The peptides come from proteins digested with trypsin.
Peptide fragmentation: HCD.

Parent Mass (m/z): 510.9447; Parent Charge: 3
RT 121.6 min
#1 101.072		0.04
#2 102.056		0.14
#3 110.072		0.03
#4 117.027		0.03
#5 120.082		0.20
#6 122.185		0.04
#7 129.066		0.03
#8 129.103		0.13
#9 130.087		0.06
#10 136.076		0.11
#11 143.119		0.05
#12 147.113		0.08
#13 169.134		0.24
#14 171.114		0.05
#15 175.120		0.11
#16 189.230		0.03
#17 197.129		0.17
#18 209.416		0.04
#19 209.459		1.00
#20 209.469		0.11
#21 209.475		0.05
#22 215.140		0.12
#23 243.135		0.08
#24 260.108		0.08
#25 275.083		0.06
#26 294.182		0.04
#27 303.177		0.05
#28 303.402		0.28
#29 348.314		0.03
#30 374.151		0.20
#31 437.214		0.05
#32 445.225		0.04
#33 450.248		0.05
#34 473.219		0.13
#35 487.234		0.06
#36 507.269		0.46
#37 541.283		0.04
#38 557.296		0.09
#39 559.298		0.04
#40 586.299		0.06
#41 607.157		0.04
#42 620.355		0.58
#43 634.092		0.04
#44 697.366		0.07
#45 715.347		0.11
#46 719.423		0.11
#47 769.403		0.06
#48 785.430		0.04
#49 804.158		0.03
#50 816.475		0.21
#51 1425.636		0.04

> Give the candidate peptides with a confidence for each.
1. VC[Carbamidomethyl]NVLEPVLGFQR, very strong

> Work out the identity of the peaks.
{"101.072": "immonium Q", "102.056": "immonium E", "120.082": "immonium F", "175.120": "y1", "260.108": "b2", "303.177": "y2", "374.151": "b3", "445.225": "a4", "450.248": "y3", "473.219": "b4", "487.234": "int. C[Carbamidomethyl]NVL", "507.269": "y4", "586.299": "b5", "620.355": "y5", "715.347": "b6", "719.423": "y6", "816.475": "y7"}

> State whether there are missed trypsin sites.
No missed cleavages.

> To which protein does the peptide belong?
GM23292p (ND-B17, Q9V3W2), residues 77 to 89; number of other genes with the same peptide: 1.

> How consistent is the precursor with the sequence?
Calculated m/z: 510.9414; error: +6.4 ppm.